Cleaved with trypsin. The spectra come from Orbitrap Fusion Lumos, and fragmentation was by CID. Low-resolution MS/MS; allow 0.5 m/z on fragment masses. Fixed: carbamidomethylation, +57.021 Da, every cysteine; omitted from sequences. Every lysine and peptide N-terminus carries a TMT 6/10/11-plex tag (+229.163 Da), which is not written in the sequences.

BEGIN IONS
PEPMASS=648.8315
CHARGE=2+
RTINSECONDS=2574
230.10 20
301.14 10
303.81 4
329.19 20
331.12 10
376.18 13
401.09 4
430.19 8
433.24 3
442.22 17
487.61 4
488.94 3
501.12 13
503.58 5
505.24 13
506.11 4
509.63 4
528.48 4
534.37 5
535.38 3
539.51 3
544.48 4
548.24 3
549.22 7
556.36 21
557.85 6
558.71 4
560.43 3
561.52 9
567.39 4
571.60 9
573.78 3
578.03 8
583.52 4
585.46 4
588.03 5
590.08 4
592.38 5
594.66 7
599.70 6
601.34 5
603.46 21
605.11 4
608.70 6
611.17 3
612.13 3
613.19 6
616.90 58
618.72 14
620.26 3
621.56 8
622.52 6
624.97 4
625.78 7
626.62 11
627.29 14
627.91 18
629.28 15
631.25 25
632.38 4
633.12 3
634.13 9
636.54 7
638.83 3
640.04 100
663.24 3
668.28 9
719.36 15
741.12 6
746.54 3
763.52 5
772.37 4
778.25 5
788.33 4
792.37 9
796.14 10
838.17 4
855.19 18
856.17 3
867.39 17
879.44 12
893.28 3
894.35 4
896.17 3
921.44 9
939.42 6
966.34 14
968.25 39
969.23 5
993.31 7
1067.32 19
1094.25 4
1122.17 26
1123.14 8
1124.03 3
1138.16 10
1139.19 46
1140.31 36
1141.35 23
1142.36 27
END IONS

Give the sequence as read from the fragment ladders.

With a charge of 2+, the precursor at m/z 648.8315 amounts to 1295.648 Da as a neutral molecule.

y ladder, starting at 19.018 for water plus a proton, read from the C-terminus:
y? 578.03: +559.01 = an unresolved gap
y? 741.12: +163.09 = Y
y? 855.19: +114.07 = N
y? 968.25: +113.06 = L/I
Remainder from the last y ion to MH+: 328.41 = V with the terminal +229.16

The b-ion series, read from the N-terminus, with a start of 1.007 (one proton):
b1 329.19: +328.18 = V with the terminal +229.16
b2 442.22: +113.03 = L/I
b3 556.36: +114.14 = N
b4 719.36: +163.00 = Y
b5 879.44: +160.08 = C(+57.02)
b6 993.31: +113.87 = N
From the final b ion to the full peptide (MH+, water subtracted): 285.34 = possibly E + R, or V + W (order not shown)

The steps fix VLNYCN[285.34 Da], where a mass stands for residues that they leave open. L = Leu or Ile.

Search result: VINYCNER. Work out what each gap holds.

- ER: calculated 285.144, observed 285.34
Peptide mass: 1295.650 Da (calculated).

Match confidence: very high, 99%
Annotation: 578.03 = y4, 741.12 = y5, 855.19 = y6, 968.25 = y7, 329.19 = b1, 442.22 = b2, 556.36 = b3, 719.36 = b4, 879.44 = b5, 993.31 = b6, 401.09 = y3-NH3, 301.14 = a1, 640.04 = parent-H2O 2+, 856.17 = y6 isotope, 969.23 = y7 isotope